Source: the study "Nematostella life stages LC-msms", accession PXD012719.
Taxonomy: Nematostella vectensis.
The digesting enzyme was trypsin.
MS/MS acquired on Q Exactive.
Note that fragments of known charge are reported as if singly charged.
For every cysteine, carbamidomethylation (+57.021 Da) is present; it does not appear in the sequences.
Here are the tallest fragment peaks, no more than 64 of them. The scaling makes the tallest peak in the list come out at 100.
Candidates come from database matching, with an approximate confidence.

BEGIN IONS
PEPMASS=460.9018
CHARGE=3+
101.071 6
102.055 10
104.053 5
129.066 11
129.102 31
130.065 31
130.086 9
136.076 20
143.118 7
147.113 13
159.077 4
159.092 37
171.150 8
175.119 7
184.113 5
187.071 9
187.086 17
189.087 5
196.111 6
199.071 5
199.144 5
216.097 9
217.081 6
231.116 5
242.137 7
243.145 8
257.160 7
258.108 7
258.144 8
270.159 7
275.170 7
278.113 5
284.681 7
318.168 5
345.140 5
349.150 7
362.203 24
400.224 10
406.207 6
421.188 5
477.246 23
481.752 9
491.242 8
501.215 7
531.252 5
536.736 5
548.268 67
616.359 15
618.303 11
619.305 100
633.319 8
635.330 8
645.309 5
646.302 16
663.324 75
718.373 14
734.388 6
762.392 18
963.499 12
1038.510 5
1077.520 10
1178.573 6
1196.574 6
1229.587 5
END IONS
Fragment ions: 101.071 = Q immonium, 102.055 = E immonium, 129.066 = AG internal, 129.102 = y1-H2O, 130.086 = y1-NH3, 136.076 = Y immonium, 147.113 = y1, 159.077 = GE-CO internal, 159.092 = W immonium, 187.071 = GE internal, 189.087 = ES-CO internal, 199.071 = ES-H2O internal, 216.097 = SQ internal, 217.081 = ES internal, 243.145 = b2, 257.160 = y2-H2O, 258.108 = AGE internal, 258.144 = y2-NH3, 275.170 = y2, 278.113 = NY internal, 345.140 = ESQ internal, 349.150 = NYA internal, 362.203 = y3, 406.207 = b3, 421.188 = YAW internal, 477.246 = b4, 491.242 = y4, 548.268 = y5, 619.305 = y6, 635.330 = a5, 645.309 = b5-H2O, 646.302 = b5-NH3, 663.324 = b5, 718.373 = y7, 762.392 = b6
Possible peptides: {"KNYAWVAGESQK": 0.99}
Modified residues: none
From protein: PurE domain-containing protein (NEMVEDRAFT_v1g142804, A7T273)
Observed mass: 1379.684 Da
Residues the ladder does not order: K1-N2